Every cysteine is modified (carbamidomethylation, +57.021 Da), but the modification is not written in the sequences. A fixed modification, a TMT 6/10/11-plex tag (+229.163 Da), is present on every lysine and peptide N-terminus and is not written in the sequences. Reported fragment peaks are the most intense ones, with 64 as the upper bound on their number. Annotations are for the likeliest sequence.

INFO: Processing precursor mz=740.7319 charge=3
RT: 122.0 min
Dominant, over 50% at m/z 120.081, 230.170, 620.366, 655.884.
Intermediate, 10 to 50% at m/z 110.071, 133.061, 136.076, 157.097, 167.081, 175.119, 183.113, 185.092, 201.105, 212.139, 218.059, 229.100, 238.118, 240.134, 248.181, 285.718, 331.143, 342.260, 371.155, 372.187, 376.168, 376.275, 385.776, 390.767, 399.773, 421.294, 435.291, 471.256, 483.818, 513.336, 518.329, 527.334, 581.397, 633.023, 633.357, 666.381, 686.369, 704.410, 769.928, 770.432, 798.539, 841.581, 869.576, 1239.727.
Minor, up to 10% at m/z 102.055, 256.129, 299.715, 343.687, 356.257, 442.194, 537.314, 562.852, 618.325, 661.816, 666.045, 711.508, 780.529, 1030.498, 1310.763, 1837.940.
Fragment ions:
| m/z | ion |
|---|---|
| 133.061 | y1 +N |
| 299.715 | b3(2+) +RVI |
| 711.508 | b4 +I |
| 356.257 | b4(2+) |
| 798.539 | b5 +S |
| 399.773 | b5(2+) |
| 869.576 | b6 +A |
| 435.291 | b6(2+) |
| 483.818 | b7(2+) +P |
| 527.334 | b8(2+) +S |
| 562.852 | b9(2+) +A |
| 1239.727 | b10 +D |
| 620.366 | b10(2+) |
| 1310.763 | b11 +A |
| 655.884 | b11(2+) |
| 704.410 | b12(2+) +P |
| 769.928 | b13(2+) +M |
| 372.187 | y4-CH4SO |
| 471.256 | y5-CH4SO |
| 618.325 | y6-CH4SO |
| 581.397 | b3-NH3 |
| 780.529 | b5-H2O |
| 390.767 | b5-H2O(2+) |
| 518.329 | b8-H2O(2+) |
| 841.581 | a6 |
| 157.097 | internal-GV |
| 167.081 | internal-PS-H2O |
| 185.092 | internal-PS |
| 201.105 | internal-PM-CO |
| 229.100 | internal-PM |
| 238.118 | internal-SAP-H2O |
| 256.129 | internal-SAP |
| 371.155 | internal-PSAD |
| 376.168 | internal-PMF |
| 442.194 | internal-PSADA |
| 120.081 | imm. F |
| 230.170 | cleaved tag |
| 770.432 | b13(2+) isotope |
Hits: {"RVIISAPSADAPMFVM[+15.9949]GVN": 0.85, "something unlisted": 0.15}
Calculated mass: 2219.1645 Da
Precursor error: +4.2 ppm
Explained intensity: 66%
Cleavages seen: 12 of 18
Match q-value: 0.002
Measured neutral mass: 2219.174 Da
Specificity: one end was not made by the enzyme

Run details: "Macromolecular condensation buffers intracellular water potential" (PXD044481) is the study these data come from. The specimen is from Mus musculus. The sample: material: primary lung fibroblasts; tmt channels: control, hypoosmotic, hyperosmotic, low temperature, high temperature (duplicates) mixed in one run. Peptides were generated by digestion with trypsin. Instrument used: Q Exactive. Fragmentation used: HCD.